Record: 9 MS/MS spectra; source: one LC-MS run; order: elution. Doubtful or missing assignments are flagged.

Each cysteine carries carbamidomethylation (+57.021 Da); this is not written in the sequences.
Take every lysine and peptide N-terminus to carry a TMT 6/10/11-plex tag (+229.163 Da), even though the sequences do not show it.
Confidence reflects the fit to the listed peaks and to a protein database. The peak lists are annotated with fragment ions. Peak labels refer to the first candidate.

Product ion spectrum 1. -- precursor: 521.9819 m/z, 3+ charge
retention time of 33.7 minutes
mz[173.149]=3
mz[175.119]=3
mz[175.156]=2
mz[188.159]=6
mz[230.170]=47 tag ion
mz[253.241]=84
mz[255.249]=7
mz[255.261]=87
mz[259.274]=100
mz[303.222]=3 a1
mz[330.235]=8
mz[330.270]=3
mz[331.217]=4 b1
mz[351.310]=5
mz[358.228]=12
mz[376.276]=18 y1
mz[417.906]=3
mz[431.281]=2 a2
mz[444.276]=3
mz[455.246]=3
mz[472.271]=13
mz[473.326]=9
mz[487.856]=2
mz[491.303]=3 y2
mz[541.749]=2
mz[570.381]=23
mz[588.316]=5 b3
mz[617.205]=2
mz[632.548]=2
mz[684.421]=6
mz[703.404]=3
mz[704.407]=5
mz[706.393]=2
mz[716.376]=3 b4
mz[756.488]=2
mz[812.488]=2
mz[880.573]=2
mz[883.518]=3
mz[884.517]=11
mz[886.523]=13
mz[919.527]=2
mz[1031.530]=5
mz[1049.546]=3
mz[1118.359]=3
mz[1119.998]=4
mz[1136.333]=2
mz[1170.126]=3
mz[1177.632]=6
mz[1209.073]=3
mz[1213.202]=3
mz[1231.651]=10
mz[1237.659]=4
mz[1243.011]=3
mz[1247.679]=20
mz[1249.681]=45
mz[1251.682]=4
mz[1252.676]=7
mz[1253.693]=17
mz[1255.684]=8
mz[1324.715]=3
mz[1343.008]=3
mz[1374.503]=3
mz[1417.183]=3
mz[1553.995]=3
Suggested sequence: TQEQKDK [0.70]; else something else [0.30]
Neutral mass: 1562.924 Da

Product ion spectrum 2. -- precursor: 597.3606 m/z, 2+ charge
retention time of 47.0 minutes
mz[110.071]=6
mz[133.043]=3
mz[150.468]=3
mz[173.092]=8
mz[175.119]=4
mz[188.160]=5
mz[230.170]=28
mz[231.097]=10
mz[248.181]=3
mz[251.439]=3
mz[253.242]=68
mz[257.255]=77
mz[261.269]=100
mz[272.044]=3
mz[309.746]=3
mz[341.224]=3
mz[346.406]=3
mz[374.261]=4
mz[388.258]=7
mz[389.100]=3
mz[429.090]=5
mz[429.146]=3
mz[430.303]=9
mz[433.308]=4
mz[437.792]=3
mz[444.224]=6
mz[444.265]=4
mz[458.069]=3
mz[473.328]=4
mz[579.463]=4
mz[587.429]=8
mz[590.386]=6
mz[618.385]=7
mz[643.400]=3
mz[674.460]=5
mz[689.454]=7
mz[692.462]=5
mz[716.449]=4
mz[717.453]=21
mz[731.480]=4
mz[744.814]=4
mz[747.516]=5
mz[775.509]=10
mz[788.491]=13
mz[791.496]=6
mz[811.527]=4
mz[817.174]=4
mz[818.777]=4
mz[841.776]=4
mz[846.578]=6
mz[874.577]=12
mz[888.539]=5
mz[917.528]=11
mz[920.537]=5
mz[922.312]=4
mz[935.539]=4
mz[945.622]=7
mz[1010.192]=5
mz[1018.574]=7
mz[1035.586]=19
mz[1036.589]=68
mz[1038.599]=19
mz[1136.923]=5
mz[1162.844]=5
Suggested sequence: unknown
Neutral mass: 1192.707 Da

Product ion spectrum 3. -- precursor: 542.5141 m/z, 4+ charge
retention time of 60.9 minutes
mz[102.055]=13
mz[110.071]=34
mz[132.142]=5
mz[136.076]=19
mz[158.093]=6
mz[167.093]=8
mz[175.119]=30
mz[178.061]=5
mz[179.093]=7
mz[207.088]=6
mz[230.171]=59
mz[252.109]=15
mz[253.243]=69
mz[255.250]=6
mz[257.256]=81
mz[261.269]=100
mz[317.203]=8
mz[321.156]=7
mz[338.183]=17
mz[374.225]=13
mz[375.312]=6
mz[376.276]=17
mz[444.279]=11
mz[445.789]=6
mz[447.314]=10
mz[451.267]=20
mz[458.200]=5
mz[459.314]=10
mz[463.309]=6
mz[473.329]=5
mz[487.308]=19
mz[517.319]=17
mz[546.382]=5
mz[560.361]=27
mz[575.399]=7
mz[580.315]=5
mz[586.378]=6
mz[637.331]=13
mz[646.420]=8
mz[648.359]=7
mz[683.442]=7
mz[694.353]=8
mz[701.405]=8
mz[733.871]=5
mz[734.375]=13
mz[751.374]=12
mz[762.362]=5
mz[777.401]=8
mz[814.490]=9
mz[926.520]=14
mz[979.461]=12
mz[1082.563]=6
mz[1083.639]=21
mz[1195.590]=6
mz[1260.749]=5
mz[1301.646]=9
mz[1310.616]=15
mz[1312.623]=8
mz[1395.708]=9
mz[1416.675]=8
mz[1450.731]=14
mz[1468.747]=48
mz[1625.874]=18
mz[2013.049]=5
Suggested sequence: no reliable match
Neutral mass: 2166.027 Da
Seems to contain ions of: SLSMESDKNR, charge 3, m/z 542.30; its peaks: 175.119 = y1 | 517.319 = b3 | 646.420 = y3 | 648.359 = b4 | 777.401 = b5 | 979.461 = b7 | 1195.590 = y8

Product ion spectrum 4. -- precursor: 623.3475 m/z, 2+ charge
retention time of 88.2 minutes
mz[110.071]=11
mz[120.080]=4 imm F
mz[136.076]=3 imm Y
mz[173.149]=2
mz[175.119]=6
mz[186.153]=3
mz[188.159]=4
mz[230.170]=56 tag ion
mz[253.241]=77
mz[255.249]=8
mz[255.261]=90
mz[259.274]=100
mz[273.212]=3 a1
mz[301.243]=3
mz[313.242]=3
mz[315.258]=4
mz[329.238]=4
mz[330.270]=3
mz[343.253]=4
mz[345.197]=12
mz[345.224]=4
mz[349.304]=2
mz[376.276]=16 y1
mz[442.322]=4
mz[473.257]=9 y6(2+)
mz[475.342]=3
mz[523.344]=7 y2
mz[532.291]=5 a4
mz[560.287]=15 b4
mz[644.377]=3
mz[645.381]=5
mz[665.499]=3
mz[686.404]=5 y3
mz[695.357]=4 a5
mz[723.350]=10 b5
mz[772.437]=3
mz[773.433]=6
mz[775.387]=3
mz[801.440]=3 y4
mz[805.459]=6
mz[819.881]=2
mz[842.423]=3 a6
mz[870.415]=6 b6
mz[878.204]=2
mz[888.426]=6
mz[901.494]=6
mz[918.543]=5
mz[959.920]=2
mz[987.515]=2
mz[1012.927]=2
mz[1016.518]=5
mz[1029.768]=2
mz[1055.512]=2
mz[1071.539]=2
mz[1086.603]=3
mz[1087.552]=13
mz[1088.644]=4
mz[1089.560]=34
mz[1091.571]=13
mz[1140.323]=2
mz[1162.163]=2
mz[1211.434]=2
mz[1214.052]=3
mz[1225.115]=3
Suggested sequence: ASGDYFK [0.65]; else something else [0.35]
Neutral mass: 1244.680 Da

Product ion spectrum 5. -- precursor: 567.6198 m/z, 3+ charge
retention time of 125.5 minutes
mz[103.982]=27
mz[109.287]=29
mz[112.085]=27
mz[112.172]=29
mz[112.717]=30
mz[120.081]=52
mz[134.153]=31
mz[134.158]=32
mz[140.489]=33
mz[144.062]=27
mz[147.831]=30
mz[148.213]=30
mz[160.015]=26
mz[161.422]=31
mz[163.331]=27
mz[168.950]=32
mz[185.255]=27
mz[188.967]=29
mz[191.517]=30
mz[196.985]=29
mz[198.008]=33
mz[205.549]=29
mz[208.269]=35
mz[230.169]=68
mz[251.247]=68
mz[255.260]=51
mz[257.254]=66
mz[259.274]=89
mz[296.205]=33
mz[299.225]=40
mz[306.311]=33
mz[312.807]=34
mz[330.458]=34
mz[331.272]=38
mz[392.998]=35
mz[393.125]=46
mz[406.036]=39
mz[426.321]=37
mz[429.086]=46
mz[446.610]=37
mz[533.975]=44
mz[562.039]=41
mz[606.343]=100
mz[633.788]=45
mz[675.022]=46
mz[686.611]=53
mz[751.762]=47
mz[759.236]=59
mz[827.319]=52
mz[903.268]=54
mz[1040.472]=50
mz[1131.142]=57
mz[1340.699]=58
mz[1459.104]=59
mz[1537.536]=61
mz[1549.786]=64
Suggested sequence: unknown
Neutral mass: 1699.838 Da

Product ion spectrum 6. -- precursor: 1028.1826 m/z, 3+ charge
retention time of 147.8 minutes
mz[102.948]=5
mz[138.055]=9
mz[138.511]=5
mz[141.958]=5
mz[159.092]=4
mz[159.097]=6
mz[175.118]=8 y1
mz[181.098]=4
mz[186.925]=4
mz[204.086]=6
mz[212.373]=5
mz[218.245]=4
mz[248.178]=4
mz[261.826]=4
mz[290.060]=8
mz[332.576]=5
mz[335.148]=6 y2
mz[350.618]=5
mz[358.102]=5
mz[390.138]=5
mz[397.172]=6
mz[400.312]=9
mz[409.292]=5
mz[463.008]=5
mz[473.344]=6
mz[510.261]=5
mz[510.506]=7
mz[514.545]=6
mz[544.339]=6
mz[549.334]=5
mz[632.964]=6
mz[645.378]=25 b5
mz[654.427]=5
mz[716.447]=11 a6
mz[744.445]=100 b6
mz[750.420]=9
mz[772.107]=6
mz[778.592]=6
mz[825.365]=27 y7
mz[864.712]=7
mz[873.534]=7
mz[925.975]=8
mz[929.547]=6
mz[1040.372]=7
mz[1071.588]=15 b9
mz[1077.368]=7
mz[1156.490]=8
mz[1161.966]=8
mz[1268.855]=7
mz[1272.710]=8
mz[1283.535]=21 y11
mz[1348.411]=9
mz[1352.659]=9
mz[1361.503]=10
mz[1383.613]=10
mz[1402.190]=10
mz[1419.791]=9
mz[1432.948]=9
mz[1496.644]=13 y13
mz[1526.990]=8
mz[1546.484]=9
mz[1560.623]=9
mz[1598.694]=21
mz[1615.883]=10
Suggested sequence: LSGGTVPTESLTITNVQQSDGGNYVCR [0.90]
Calculated mass: 3081.5240 Da | Precursor mass error: +0.6 ppm | Matched intensity: 37% | Neutral mass: 3081.526 Da

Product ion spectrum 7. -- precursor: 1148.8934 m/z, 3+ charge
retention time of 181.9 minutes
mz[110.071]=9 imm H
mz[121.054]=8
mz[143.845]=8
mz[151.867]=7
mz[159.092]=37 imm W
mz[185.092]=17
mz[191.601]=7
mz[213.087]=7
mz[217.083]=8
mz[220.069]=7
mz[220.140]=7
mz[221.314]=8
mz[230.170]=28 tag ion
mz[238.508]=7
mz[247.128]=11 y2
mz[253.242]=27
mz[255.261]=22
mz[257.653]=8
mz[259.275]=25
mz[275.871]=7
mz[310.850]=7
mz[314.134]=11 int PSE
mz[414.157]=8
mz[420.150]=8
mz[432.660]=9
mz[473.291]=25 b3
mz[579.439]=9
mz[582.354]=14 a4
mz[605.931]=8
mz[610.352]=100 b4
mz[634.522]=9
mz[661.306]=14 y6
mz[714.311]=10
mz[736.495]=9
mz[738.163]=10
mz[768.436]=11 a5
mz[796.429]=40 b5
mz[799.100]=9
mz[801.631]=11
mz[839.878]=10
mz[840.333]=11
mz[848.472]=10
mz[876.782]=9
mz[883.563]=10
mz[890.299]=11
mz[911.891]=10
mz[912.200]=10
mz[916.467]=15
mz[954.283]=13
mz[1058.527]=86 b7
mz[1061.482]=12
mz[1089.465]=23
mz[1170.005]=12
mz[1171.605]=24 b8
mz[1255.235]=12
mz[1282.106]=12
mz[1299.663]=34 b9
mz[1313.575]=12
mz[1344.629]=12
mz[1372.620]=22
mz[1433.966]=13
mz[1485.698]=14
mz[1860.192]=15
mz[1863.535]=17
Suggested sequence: AATHWFDLQPDEDDCKPVSLPSETDL [0.90]
Calculated mass: 3443.6597 Da | Precursor mass error: -0.4 ppm | Matched intensity: 44% | Neutral mass: 3443.658 Da

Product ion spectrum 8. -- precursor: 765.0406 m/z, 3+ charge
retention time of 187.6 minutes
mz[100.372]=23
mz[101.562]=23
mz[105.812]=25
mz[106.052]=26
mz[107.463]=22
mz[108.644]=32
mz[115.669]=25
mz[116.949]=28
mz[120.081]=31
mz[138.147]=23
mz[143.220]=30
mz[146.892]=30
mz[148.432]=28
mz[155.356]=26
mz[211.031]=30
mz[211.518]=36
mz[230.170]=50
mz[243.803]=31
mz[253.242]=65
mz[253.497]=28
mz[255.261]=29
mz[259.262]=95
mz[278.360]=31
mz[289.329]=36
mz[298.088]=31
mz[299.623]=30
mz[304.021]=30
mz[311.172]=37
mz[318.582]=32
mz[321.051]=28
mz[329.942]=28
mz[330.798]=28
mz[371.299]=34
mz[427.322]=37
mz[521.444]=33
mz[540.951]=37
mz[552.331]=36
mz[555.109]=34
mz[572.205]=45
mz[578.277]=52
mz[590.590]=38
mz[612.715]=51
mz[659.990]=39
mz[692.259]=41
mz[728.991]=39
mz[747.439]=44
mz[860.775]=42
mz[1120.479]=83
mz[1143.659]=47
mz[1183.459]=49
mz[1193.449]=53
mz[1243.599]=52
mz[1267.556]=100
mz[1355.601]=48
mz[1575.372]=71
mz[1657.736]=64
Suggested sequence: unidentified
Neutral mass: 2292.100 Da

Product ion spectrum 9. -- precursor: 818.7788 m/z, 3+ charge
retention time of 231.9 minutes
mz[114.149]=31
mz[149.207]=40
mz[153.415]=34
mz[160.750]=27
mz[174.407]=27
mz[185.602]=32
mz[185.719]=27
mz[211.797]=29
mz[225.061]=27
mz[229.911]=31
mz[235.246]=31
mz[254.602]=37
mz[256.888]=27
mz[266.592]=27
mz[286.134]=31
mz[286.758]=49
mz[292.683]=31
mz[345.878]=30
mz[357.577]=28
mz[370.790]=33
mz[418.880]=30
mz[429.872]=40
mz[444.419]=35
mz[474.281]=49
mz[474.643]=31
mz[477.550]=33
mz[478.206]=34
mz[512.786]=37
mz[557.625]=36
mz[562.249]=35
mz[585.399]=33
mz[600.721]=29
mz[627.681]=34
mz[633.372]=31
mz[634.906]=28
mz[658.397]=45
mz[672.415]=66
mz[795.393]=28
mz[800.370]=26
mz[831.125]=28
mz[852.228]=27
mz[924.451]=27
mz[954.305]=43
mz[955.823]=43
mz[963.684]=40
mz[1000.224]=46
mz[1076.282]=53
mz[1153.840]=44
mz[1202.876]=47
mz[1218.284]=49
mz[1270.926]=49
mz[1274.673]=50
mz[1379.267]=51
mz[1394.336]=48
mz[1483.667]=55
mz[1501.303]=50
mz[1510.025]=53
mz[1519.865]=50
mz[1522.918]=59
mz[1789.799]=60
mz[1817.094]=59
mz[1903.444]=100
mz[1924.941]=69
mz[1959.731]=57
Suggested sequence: no reliable match
Neutral mass: 2453.315 Da

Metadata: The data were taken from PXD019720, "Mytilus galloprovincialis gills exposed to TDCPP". Taxonomy: Mytilus galloprovincialis. Sample conditions: run type: fraction series; material: gills; mixed conditions: control, solvent control (acetone) and TDCPP 10 µg/L at 7 and 28 days; extract: high pH reversed-phase peptide fraction; fraction: fraction 4. Proteins were digested with trypsin. Instrument = LTQ Orbitrap Elite.